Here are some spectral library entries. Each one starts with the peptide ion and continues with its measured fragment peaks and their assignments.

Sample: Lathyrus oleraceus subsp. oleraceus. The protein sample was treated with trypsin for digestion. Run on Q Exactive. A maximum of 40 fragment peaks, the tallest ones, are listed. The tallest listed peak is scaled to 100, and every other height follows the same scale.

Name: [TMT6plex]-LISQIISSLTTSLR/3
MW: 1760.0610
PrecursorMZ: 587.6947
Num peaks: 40
120.081 3
158.092 5 y1-NH3
173.129 9 internal IS-CO
175.119 19 y1
185.092 3
201.123 7 internal IS
230.170 17 intact tag
253.247 11
257.264 7
259.270 5
270.145 4
271.176 5 y2-NH3
272.124 3
288.203 4 y2
315.260 7 a1
343.254 31 b1
358.208 3 y3-NH3
375.237 4 y3
428.343 3 a2
456.338 31 b2
476.283 10 y4
515.376 3 a3
525.359 25 b3-H2O
533.304 3
542.389 7
543.369 26 b3
560.397 17
577.329 31 y5
643.434 23 a4
653.419 21 b4-H2O
671.429 100 b4
690.413 7 y6
756.521 8 a5
777.448 11 y7
784.513 31 b5
846.471 4 y8-H2O
864.479 54 y8
977.565 12 y9
1176.835 3
1596.482 3
Probability correct: 99%

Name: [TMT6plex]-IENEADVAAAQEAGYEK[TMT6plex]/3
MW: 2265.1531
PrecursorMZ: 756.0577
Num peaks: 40
110.071 3
136.075 4 Y immonium
143.081 4 internal AA
183.076 3
187.071 3 internal AD
200.103 5 internal AQ
230.170 17 intact tag
240.098 2 internal QE-H2O
241.082 4
253.248 26
255.251 18
257.260 10
258.108 3 internal QE
259.268 8
312.118 4
315.259 3 a1
329.145 3 internal AQE
343.254 5 b1
376.275 17 y1
442.222 2
472.297 8 b2
487.308 2 y2-H2O
505.318 15 y2
586.340 7 b3
668.381 8 y3
687.386 4 a4
715.382 22 b4
725.403 21 y4
786.420 13 b5
796.440 15 y5
900.441 2
901.446 100 b6
907.472 2 y6-H2O
925.483 6 y6
1000.515 23 b7
1036.519 3 y7-NH3
1071.552 19 b8
1124.576 3 y8
1142.592 5 b9
1213.625 4 b10
Probability correct: 99%